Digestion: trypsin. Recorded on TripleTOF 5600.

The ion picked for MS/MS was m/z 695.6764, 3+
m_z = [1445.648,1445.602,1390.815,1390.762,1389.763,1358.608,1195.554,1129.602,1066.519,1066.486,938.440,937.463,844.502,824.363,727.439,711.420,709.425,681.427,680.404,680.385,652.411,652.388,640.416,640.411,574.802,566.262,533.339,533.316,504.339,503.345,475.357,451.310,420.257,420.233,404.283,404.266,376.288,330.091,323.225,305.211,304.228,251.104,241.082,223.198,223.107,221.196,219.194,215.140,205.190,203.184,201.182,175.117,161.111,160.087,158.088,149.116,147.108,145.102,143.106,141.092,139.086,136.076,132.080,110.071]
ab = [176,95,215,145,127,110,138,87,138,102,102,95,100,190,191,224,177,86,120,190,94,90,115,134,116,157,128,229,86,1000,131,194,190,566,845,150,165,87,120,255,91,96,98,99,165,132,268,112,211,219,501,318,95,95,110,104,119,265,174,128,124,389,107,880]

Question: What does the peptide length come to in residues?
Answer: 14 residues long.

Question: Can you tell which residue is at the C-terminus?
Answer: Arginine, i.e. R.

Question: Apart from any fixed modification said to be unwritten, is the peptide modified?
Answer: Yes, list an iTRAQ 8-plex tag on the N-terminus.

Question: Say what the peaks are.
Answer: 175.117 -> y1, 566.262 -> y4, 824.363 -> y6, 1066.486 -> y8, 1358.608 -> y10, 1445.602 -> y11, 404.283 -> b1, 503.345 -> b2, 640.411 -> b3, 727.439 -> b4, 574.802 -> b7²⁺, 709.425 -> b4-H2O, 376.288 -> a1, 475.357 -> a2, 110.071 -> imm(H), 136.076 -> imm(Y), 305.211 -> whole tag

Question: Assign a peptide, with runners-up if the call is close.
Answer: (+304.21)-VVHSYEELEENYNR (0.99)

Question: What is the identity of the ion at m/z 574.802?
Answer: The signal at m/z 574.802 is annotated b7²⁺: the first 7 residues (VVHSYEE), charge 2+.

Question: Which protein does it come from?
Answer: pyruvate carboxylase (PC, A0ABI8ASF2), residues 271 to 284.

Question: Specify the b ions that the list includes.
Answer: b1, b2, b3, b4 and b7.